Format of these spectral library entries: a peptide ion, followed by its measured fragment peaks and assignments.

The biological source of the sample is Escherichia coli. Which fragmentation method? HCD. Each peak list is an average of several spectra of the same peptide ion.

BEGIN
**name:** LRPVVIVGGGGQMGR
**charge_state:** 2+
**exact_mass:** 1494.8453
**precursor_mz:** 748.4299
110.0716 : 61
124.5178 : 226
124.5277 : 219
124.5369 : 216
124.5436 : 122
124.5530 : 200
124.5609 : 124
124.5683 : 88
124.5755 : 59
124.5889 : 71
124.5974 : 110
124.6071 : 121
124.6150 : 171
129.1024 : 42
136.0756 : 68
158.0924 : 55 y1-NH3+
169.1335 : 51 int(PV-CO)
175.1189 : 173 y1+
185.1033 : 56
185.1647 : 127
186.0872 : 138 int(GQ)
197.1284 : 78 int(PV)
211.1439 : 59
253.1656 : 1000 b2-NH3+
257.1242 : 75
270.1921 : 570 b2+
296.1967 : 93 int(PVV)
301.7849 : 215
346.1544 : 35 y3-NH3+
409.2807 : 40 int(PVVI)
548.3549 : 34 b5-NH3+
678.4659 : 40 b6+
719.3251 : 130 y8+
731.3755 : 59
777.5344 : 72 b7+
818.3928 : 133 y9+
931.4766 : 134 y10+
1030.5464 : 77 y11+
1133.6790 : 44 b12+
1226.6666 : 777 y13+
END
Reliability: high

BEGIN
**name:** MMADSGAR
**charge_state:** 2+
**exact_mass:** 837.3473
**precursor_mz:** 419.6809
70.0659 : 250
71.0863 : 208
72.0815 : 327
84.0451 : 164
84.0815 : 440
86.0971 : 320
104.0534 : 1000 immonium M
110.0718 : 226
124.5343 : 270
124.5398 : 273
124.5480 : 193
124.5540 : 416
124.5605 : 216
124.5657 : 443
124.5724 : 305
124.5797 : 556
124.5845 : 152
124.5902 : 363
124.6027 : 332
124.6123 : 157
129.1025 : 462
130.0865 : 174
136.0620 : 286
136.0758 : 466
142.0686 : 215
147.1130 : 248
149.0235 : 208
175.1191 : 483 y1+
187.0901 : 933
190.0719 : 149
235.0935 : 819 a2+
263.0884 : 236 b2+
288.2033 : 184
370.7310 : 154
374.5402 : 522
374.8747 : 309
387.2714 : 171
390.2090 : 611 y4+
505.2367 : 178 y5+
576.2742 : 417 y6+
END
Reliability: high